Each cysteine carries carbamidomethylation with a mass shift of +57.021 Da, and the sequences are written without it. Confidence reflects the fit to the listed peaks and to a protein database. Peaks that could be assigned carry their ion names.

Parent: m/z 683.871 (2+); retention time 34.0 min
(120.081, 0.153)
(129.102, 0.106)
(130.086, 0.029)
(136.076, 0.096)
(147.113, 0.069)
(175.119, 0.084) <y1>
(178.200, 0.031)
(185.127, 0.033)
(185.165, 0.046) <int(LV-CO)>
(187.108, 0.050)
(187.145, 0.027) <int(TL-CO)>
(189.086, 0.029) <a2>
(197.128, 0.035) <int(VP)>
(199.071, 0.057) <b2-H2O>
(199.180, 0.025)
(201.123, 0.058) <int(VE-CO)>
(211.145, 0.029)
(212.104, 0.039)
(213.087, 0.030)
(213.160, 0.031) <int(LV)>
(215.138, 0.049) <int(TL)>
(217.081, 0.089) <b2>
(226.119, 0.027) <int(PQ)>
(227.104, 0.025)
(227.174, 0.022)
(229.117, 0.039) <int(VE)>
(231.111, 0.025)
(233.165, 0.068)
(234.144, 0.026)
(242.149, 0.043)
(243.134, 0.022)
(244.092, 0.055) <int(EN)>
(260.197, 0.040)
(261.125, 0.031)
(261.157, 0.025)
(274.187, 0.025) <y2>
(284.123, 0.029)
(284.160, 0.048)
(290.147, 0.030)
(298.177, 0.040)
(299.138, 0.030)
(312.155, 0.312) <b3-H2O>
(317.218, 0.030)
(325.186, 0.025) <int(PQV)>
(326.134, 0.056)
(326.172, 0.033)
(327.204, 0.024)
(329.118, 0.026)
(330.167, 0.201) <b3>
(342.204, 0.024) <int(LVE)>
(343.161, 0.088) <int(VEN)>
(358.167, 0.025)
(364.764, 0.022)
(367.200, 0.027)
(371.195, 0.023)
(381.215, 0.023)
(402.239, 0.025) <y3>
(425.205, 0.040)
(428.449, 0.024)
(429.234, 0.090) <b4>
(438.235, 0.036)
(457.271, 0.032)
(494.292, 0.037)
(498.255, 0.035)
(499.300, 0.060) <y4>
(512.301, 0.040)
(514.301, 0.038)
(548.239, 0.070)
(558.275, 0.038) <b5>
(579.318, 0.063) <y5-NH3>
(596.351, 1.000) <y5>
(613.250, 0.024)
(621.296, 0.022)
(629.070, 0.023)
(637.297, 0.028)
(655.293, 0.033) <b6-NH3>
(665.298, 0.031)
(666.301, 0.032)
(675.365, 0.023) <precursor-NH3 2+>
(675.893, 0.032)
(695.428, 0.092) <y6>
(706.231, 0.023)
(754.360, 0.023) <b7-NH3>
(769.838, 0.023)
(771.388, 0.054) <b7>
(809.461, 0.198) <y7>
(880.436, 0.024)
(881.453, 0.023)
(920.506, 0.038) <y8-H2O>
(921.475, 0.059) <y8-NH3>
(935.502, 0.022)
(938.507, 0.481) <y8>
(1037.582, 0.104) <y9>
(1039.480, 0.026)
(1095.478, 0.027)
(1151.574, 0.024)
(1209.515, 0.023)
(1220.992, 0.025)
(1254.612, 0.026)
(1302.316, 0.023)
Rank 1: DTLVENVPPQVR
Confidence: confident, 99%
Alternatives: none close
Calculated monoisotopic mass: 1365.7252 Da; Explained intensity: 61%; Observed mass: 1365.727 Da; Stretches of unproven order: D1-T2

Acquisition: Experimental condition: run type: standard. Fragmented using HCD. No biological sample was used; the peptides were synthesised.